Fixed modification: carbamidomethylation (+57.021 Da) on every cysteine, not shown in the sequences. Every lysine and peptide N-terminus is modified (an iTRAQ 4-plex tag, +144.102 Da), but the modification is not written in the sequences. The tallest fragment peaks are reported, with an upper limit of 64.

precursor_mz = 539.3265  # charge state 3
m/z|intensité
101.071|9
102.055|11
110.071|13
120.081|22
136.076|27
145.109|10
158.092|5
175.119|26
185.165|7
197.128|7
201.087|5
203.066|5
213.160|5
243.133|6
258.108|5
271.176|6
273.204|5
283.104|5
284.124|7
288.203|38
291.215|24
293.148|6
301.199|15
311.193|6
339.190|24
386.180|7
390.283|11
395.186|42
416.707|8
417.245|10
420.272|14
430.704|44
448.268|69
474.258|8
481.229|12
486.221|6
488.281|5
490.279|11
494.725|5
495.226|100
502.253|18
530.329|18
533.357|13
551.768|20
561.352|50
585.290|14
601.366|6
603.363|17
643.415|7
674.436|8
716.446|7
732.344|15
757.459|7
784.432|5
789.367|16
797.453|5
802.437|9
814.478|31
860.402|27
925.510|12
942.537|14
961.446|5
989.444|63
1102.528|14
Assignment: GVFIIQGNLLEIR
Chance of being right: 99%
Modified residues: only the fixed ones
Formula: C72[13C]3H126N19[15N]O19
Calculated monoisotopic mass: 1614.9579 Da
Precursor error: -0.1 ppm
Explained intensity: 38%
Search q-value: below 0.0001
Peak labels:
101.07,immonium Q
102.06,immonium E
120.08,immonium F
145.11,whole tag
158.09,y1-NH3
175.12,y1
271.18,y2-NH3
273.20,a2
288.20,y2
301.20,b2
417.25,y3
420.27,a3
448.27,b3
530.33,y4
533.36,a4
561.35,b4
643.42,y5
674.44,b5
757.46,y6
797.45,y7-NH3
814.48,y7
925.51,y8-NH3
942.54,y8

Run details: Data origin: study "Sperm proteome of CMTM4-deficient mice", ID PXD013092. Organism: Mus musculus. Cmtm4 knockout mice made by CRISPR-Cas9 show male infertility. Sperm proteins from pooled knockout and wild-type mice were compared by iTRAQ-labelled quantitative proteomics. The sample: material: sperm; itraq mix: Cmtm4 knockout and wild type. Proteins were cut into peptides with trypsin. The instrument in this experiment was Q Exactive.